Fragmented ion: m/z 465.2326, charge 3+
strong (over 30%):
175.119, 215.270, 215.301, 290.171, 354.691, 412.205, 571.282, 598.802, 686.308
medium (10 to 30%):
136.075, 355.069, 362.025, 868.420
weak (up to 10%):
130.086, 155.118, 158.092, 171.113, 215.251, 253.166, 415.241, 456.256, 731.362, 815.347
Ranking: {"LREGDDEFTRR": "99%"}
PTMs: none; Calculated mass: 1392.6746 Da; Cleavages seen: 5 of 10; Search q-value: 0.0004; Observed mass: 1392.676 Da; Order not shown by the fragments: L1-G4, F8-R10
Ion assignments:
158.09,y1-NH3+
175.12,y1+
253.17,b2-NH3+
290.17,y4++
354.69,y5++
412.21,y6++
415.24,y3-NH3+
456.26,b4+
571.28,b5+
686.31,b6+
815.35,b7+

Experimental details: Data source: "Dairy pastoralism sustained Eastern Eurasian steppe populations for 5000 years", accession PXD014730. Recorded for this sample: organism: Homo sapiens (ancient); material: dental calculus; extract: demineralized, SP3 protein extraction. Peptides were produced with trypsin as the protease. What were the spectra measured on? Q Exactive.